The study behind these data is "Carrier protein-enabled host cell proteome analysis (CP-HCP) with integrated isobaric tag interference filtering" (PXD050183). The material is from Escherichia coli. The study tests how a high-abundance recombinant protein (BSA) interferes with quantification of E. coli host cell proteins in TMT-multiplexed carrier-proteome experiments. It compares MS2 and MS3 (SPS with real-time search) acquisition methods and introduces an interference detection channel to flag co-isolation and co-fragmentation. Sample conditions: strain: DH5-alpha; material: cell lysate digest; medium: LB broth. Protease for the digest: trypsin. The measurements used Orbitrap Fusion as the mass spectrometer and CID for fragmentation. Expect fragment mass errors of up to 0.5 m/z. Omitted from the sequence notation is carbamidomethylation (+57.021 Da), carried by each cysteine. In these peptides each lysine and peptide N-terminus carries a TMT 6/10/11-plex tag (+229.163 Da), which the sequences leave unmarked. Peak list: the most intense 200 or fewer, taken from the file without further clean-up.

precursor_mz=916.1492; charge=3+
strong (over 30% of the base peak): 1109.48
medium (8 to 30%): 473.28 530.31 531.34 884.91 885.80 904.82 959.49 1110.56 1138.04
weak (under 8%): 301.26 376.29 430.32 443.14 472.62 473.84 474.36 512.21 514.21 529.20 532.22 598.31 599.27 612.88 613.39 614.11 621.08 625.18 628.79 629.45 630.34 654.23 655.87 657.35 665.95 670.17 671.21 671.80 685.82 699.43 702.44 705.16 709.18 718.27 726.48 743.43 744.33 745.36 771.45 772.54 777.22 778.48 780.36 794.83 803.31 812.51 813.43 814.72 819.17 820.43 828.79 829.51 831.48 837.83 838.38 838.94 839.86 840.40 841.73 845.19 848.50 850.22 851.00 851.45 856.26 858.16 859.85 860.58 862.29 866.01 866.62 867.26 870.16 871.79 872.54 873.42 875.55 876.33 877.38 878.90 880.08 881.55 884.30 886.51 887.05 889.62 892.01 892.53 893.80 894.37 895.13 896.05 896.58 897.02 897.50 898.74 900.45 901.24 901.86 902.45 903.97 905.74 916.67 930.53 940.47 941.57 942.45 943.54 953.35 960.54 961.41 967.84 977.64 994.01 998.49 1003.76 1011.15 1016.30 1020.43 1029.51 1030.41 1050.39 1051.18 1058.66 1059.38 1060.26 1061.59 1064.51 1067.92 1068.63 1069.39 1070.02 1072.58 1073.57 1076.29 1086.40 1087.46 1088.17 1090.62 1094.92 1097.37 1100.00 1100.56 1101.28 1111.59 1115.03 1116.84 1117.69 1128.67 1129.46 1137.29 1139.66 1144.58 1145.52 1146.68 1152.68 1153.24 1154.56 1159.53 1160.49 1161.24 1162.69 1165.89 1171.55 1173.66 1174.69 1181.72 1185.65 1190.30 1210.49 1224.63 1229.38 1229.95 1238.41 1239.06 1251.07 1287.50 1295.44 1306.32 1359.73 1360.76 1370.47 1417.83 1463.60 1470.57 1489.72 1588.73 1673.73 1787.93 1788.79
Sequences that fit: {"APSLTLGCGSWGGNSISENVGPK": "firm"}
Elemental formula: C113[13C]8H194N30[15N]2O38S
Calculated monoisotopic mass: 2745.4162 Da
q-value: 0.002
Peptide ends: one end was not made by the enzyme
Peaks accounted for: y1 at 376.29 | y2 at 473.28 | y3 at 530.31 | y3 isotope at 531.34 | b4 at 598.31 | b4 isotope at 599.27 | y4 at 629.45 | b5 at 699.43 | y5 at 743.43 | y5 isotope at 744.33 | b6 at 812.51 | b6 isotope at 813.43 | b15(2+) at 837.83 | y6 at 872.54 | y6 isotope at 873.42 | b16-18(2+) or b16-17(2+) at 885.80 | y7 at 959.49 | y7 isotope at 960.54 | b8 at 1029.51 | b9-18 at 1068.63 | b20(2+) at 1109.48 | b21-18(2+) at 1128.67 | b21(2+) at 1138.04 | y9 at 1159.53 | b10 at 1173.66 | b10 isotope at 1174.69 | b11 at 1359.73 | b11 isotope at 1360.76